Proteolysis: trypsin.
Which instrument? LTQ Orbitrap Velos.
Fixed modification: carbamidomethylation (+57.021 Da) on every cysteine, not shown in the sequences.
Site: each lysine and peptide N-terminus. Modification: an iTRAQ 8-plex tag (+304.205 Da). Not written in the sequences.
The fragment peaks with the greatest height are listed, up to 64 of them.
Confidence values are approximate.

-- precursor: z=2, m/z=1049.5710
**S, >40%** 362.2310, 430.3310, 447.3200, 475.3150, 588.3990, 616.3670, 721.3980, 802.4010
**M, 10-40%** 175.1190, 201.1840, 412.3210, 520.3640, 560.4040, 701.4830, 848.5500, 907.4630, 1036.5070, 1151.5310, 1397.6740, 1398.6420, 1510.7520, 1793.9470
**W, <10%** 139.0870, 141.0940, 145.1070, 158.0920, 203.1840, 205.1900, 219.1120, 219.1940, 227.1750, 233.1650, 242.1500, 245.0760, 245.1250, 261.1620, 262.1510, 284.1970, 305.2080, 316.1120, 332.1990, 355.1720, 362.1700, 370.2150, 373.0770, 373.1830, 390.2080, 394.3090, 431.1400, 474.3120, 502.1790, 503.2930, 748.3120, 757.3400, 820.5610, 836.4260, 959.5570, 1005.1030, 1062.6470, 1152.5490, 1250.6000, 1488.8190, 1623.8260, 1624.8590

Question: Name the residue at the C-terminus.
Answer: Arginine, written R.

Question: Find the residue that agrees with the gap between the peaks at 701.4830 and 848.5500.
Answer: The separation is 147.0670, consistent with phenylalanine (F) at residue mass 147.0684.

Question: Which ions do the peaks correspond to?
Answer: 175.1190 y1; 262.1510 y2; 390.2080 y3; 503.2930 y4; 721.3980 y6; 836.4260 y7; 907.4630 y8; 1036.5070 y9; 1151.5310 y10; 1250.6000 y11; 1397.6740 y12; 1510.7520 y13; 1623.8260 y14; 362.2310 b1; 475.3150 b2; 588.3990 b3; 701.4830 b4; 848.5500 b5; 1062.6470 b7; 158.0920 y1-NH3; 245.1250 y2-NH3; 373.1830 y3-NH3; 447.3200 a2; 560.4040 a3; 820.5610 a5; 219.1120 int. AF; 227.1750 int. LL; 242.1500 int. LQ; 245.0760 int. DE; 316.1120 int. DEA; 332.1990 int. AFL; 362.1700 int. FVD; 431.1400 int. DEAD

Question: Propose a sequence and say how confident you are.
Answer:
1) GLLLFVDEADAFLQSR (0.99)

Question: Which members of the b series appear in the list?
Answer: b1, b2, b3, b4, b5 and b7.

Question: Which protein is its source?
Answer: AAA+ ATPase domain-containing protein (PHATRDRAFT_44478, B7FU93), residues 391 to 406.